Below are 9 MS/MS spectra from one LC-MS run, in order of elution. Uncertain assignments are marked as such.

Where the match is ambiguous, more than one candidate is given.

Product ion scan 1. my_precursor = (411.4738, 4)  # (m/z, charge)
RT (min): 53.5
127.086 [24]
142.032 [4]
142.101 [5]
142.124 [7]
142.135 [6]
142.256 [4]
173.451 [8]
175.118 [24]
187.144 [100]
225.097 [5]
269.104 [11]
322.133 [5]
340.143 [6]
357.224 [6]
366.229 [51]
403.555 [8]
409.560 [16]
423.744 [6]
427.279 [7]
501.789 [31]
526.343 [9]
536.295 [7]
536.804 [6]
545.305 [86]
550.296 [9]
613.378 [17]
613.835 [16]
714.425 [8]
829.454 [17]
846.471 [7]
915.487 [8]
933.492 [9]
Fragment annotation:
175.12	y1 +R
366.23	y6^2
846.47	y7 +D
423.74	y7^2
501.79	y9^2 +GV
545.31	y10^2 +S
613.84	y11^2 +H
409.56	y11^3
427.28	y3-NH3
526.34	y4-NH3
613.38	y5-NH3
714.43	y6-NH3
357.22	y6-H2O^2
829.45	y7-NH3
536.30	y10-H2O^2
187.14	a2
225.10	int(HS)
269.10	int(MH)
340.14	int(AMH)
Candidate sequences: {"TIAMHSGVDTSVLRR": "probable"}
Backbone bonds with an ion: 6 of 14 | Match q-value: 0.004 | Observed mass: 1641.866 Da | Termini: one end was not made by the enzyme | Order not shown by the fragments: T1-M4, G7-V8, T10-R14

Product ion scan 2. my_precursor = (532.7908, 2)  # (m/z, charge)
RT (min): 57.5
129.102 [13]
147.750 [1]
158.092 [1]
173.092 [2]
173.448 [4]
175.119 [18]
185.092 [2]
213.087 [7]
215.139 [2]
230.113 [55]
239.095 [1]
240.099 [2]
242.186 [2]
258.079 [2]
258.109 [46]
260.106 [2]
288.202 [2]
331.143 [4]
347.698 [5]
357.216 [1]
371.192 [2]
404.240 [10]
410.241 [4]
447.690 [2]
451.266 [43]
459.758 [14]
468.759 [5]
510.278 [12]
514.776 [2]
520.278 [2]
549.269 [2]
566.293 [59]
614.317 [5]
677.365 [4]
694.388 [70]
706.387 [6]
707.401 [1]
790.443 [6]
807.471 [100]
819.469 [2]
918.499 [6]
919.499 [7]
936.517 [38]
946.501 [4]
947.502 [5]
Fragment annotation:
175.12	y1 +R
288.20	y2 +L
451.27	y3 +Y
566.29	y4 +D
694.39	y5 +K
347.70	y5^2
807.47	y6 +L
404.24	y6^2
936.52	y7 +E
468.76	y7^2
258.11	b2 +(cam)-AE
371.19	b3 +L
614.32	b5 +KD
158.09	y1-NH3
549.27	y4-NH3
677.37	y5-NH3
790.44	y6-NH3
918.50	y7-H2O
459.76	y7-H2O^2
240.10	b2-H2O
230.11	a2
242.19	int(LK)
357.22	int(LKD)
520.28	int(LKDY)
Candidate sequences: {"(cam)-AELKDYLR": "probable"}
Backbone bonds with an ion: 7 of 7 | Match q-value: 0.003 | Observed mass: 1063.567 Da | Order not shown by the fragments: none

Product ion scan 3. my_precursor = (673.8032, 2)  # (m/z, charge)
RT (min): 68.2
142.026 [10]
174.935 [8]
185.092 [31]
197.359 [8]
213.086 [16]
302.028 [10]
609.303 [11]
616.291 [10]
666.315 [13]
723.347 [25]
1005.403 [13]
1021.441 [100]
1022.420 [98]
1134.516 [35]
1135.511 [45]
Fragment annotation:
609.30	y5
666.32	y6 +G
723.35	y7 +G
1021.44	y10 +N(-nh3)NS
1134.52	y11 +L
616.29	y12^2 +P
213.09	b2 +DP
185.09	a2
1135.51	y11 isotope
Candidate sequences: {"DPLN(-nh3)NSGGFESAR": "uncertain", "DPLNN(-nh3)SGGFESAR": "outside chance"}
Observed mass: 1345.592 Da

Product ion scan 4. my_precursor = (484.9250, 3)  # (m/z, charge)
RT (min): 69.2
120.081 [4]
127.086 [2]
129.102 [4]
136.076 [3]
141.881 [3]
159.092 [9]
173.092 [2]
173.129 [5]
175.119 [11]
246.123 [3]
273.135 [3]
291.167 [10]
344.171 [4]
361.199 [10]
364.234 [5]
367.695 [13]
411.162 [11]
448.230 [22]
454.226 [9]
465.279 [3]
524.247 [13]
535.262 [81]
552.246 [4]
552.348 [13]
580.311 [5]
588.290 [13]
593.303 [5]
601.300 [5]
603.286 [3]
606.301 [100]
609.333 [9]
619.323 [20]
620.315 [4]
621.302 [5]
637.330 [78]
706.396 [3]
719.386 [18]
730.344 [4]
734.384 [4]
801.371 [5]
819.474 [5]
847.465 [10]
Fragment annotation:
175.12	y1 +R
361.20	y2 +W
448.23	y3 +S
535.26	y4 +S
606.30	y5 +A
719.39	y6 +L
364.23	b3 +LLH
465.28	b4 +T
580.31	b5 +D
637.33	b6 +G
734.38	b7 +P
367.70	b7^2
847.47	b8 +L
344.17	y2-NH3
588.29	y5-H2O
619.32	b6-H2O
609.33	a6
819.47	a8
411.16	int(HTDG)
159.09	imm(W)
Candidate sequences: {"LLHTDGPLASSWR": "secure"}
Backbone bonds with an ion: 10 of 12 | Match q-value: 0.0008 | Observed mass: 1451.753 Da | Termini: one end was not made by the enzyme | Order not shown by the fragments: L1-H3

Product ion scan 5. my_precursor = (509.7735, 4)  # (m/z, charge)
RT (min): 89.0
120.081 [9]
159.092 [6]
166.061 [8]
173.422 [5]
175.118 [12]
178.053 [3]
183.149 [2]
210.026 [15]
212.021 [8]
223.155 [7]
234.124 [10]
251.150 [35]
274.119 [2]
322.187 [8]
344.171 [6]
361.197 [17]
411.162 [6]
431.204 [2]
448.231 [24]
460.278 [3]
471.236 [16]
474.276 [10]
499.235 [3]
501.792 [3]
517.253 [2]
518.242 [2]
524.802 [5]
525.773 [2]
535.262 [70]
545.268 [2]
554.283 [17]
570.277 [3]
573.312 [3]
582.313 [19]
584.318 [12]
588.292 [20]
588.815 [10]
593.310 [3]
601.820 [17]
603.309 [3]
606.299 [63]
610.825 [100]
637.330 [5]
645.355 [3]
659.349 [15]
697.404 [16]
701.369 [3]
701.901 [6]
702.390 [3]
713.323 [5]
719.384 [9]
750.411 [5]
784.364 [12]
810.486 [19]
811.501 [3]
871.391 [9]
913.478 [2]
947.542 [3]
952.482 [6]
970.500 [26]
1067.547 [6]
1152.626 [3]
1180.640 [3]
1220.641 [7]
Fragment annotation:
175.12	y1 +R
361.20	y2 +W
448.23	y3 +S
535.26	y4 +S
606.30	y5 +A
719.38	y6 +L
545.27	y10^2
471.24	b3 +(cam)-LHY
584.32	b4 +L
697.40	b5 +L
810.49	b6 +L
947.54	b7 +H
474.28	b7^2
524.80	b8^2 +T
582.31	b9^2 +D
1220.64	b10 +G
610.83	b10^2
659.35	b11^2 +P
344.17	y2-NH3
431.20	y3-NH3
517.25	y4-H2O
588.29	y5-H2O
701.37	y6-H2O
573.31	b9-H2O^2
601.82	b10-H2O^2
223.16	int(LH-CO)
251.15	int(LH)
274.12	int(SW)
411.16	int(HTDG)
159.09	imm(W)
Candidate sequences: {"(cam)-LHYLLLHTDGPLASSWR": "outside chance"}
Observed mass: 2035.065 Da

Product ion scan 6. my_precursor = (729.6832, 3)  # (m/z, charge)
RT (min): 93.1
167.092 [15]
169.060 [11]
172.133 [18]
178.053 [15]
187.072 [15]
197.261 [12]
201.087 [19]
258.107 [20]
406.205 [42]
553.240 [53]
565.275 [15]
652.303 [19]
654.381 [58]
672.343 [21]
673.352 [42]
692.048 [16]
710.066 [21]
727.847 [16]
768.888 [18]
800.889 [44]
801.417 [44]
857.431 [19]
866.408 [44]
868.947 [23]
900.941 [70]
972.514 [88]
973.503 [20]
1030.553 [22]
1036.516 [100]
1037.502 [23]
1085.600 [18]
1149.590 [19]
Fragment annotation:
406.21	y4
553.24	y5 +M(ox)
866.41	y8 +EAL
1036.52	y10 +GL
1149.59	y11 +L
672.34	y12^2 +H(cam)
800.89	y14^2 +EQ
857.43	y15^2 +L
900.94	y16^2 +S
187.07	b2 +EG
258.11	b3 +A
972.51	y10-CH4SO
1085.60	y11-CH4SO
727.85	y13-NH3^2
768.89	y14-CH4SO^2
868.95	y16-CH4SO^2
169.06	b2-H2O
201.09	int(AE)
565.28	int(LEQH(cam))
Candidate sequences: {"EGAESLEQH(cam)LGLEALM(ox)SSGR": "favoured"}
Observed mass: 2186.028 Da

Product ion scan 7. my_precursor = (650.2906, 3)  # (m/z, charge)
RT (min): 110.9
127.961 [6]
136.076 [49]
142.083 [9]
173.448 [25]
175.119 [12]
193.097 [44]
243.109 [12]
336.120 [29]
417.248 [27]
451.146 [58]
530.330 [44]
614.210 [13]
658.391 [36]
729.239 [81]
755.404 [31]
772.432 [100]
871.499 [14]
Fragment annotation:
175.12	y1 +R
417.25	y3 +LE
530.33	y4 +L
658.39	y5 +Q
772.43	y6 +N
871.50	y7 +V
336.12	b2 +(cam)-YD
451.15	b3 +D
614.21	b4 +Y
729.24	b5 +D
755.40	y6-NH3
193.10	a1
243.11	int(NQ)
136.08	imm(Y)
Candidate sequences: {"(cam)-YDDYDYGEVNQLLER": "favoured"}
Observed mass: 1947.850 Da

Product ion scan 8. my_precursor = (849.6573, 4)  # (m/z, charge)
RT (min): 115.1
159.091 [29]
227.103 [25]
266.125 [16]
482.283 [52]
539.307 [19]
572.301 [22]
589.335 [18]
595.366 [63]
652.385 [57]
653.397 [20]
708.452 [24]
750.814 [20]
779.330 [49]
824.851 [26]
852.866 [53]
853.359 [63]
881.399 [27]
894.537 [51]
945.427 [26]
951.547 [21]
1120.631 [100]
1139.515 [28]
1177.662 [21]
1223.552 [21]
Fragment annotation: none
Candidate sequences: no reliable match
Observed mass: 3394.600 Da

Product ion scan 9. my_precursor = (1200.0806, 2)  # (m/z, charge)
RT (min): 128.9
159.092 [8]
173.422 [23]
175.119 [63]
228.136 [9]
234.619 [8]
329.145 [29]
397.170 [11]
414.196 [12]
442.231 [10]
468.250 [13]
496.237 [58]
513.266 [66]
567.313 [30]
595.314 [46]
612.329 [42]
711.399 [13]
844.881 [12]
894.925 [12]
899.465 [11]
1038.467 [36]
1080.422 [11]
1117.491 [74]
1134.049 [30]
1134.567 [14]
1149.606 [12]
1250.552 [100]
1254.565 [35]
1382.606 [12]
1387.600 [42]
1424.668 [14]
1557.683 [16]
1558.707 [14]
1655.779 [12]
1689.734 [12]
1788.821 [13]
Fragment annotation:
175.12	y1 +R
1038.47	y7
1250.55	y9 +PD
1387.60	y10 +H
844.88	y13^2 +MGL
329.15	b3 +VDN
442.23	b4 +L
513.27	b5 +A
612.33	b6 +V
711.40	b7 +V
899.47	b9 +MG
1149.61	b11 +LH
496.24	b5-NH3
595.31	b6-NH3
228.14	int(NL)
414.20	int(DNLA)
159.09	imm(W)
Candidate sequences: {"VDNLAVVMGLHPDYFTSFW(diox)R": "favoured"}
Observed mass: 2398.147 Da

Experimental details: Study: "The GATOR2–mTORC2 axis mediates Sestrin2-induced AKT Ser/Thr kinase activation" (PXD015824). Taxon: Homo sapiens. The study asks how Sestrin2 activates AKT in liver cells and whether it acts through GATOR2 and mTORC2. HepG2 cells were transduced with adenovirus expressing GFP (control) or Flag-Sestrin2, and Flag immunoprecipitates were analysed by LC-MS/MS to identify Sestrin2 interaction partners. Sample details: strain: HepG2; material: cell lysate; extract: anti-Flag pull-down; time: 24 h after adenovirus. Peptides were produced with trypsin as the protease. How were the spectra acquired? On Orbitrap Fusion, using HCD.